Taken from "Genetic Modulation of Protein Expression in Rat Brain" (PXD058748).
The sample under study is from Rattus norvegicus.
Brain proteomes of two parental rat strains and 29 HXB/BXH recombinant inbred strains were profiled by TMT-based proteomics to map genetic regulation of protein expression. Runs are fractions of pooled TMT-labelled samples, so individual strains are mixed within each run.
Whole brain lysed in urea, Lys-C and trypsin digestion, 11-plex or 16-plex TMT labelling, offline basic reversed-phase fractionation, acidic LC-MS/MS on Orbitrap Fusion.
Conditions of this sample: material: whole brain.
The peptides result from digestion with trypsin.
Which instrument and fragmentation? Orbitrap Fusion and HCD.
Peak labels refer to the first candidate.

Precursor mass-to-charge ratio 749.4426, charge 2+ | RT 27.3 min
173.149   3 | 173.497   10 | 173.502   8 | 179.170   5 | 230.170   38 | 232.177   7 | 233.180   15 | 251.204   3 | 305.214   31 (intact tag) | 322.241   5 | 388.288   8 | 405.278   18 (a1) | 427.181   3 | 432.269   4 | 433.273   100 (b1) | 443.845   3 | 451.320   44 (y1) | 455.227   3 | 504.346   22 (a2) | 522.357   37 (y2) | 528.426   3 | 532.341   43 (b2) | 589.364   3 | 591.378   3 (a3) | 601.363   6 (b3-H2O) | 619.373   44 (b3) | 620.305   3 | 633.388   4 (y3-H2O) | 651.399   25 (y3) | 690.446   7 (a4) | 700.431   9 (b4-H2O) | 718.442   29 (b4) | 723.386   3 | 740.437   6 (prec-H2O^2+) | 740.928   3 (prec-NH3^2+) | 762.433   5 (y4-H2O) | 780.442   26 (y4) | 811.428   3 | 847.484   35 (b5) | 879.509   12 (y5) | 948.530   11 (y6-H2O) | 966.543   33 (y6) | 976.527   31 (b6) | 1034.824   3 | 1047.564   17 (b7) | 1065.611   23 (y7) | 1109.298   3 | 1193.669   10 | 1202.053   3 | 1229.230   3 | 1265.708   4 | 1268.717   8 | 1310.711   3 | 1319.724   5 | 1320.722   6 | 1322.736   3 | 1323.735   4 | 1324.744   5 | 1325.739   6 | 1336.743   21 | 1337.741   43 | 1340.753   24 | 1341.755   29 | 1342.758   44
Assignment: (tmtpro)-QVSVEEAK(tmtpro)
P(correct): 99%
Other contenders: none in contention
Modifications: a TMTpro tag on the N-terminus and a TMTpro tag on K8
Precursor error: +0.7 ppm
Share of listed intensity explained: 64%
Bond coverage: 7 of 7
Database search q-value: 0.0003